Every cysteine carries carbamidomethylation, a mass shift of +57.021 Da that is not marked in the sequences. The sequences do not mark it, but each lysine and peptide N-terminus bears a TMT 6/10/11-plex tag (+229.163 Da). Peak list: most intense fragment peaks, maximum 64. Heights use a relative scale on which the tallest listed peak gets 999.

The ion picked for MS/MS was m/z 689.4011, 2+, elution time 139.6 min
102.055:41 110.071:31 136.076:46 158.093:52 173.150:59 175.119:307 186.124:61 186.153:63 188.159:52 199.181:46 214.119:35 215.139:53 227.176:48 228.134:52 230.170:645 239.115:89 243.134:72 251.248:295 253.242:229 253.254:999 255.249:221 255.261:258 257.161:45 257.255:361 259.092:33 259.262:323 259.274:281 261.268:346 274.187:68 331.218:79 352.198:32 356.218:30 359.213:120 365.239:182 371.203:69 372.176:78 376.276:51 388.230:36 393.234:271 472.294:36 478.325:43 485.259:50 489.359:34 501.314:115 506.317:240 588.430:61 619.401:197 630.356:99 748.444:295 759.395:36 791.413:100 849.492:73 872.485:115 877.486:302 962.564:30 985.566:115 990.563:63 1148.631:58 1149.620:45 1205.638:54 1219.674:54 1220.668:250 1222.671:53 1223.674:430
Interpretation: YILEELNVR - 0.99
Modified residues: only the fixed ones
Molecular formula: C60[13C]4H105N14[15N]O18
Calculated mass: 1376.7867 Da
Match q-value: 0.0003
Source protein: Isoleucine--tRNA ligase, cytoplasmic (MGAL_10B019699, A0A8B6DZ60)
Residues the ladder does not order: none
Peak labels: 102.06 [imm(E)]; 136.08 [imm(Y)]; 158.09 [y1-NH3]; 175.12 [y1]; 230.17 [cleaved tag]; 257.16 [y2-NH3]; 274.19 [y2]; 356.22 [int ILE]; 365.24 [a1]; 371.20 [y3-NH3]; 372.18 [int LEE]; 388.23 [y3]; 393.23 [b1]; 478.33 [a2]; 485.26 [int ILEE]; 501.31 [y4]; 506.32 [b2]; 619.40 [b3]; 630.36 [y5]; 748.44 [b4]; 759.40 [y6]; 849.49 [a5]; 872.49 [y7]; 877.49 [b5]; 985.57 [y8]; 990.56 [b6]

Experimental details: The sample is from Mytilus galloprovincialis. The sample: material: oocytes; multiplexed conditions: seawater control, DMSO 1.5 M, ethylene glycol 1.5 M, each cryoprotectant with flash freezing or monitored slow freezing; fraction: 4. The digesting enzyme was trypsin. What were the spectra measured on? LTQ Orbitrap Elite.